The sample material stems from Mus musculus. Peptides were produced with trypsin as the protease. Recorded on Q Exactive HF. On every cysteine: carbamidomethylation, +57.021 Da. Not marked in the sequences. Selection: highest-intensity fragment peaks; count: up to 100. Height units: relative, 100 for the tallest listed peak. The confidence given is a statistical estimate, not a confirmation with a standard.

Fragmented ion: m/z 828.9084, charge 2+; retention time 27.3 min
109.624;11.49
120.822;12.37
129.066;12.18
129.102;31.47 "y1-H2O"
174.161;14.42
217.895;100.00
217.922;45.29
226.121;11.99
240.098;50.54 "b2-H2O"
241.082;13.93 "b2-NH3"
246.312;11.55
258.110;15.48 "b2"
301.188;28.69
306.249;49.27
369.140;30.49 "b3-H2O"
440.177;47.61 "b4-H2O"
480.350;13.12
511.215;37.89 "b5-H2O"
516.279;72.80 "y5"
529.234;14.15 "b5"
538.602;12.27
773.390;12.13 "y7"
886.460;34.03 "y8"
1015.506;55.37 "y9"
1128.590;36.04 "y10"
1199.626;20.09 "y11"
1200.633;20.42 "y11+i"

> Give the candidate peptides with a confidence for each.
1. EQEAAIEIQEPSANK: secure, 99%

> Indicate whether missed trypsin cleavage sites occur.
No missed sites.

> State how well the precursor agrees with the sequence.
Calc. m/z 828.9074, error +1.2 ppm.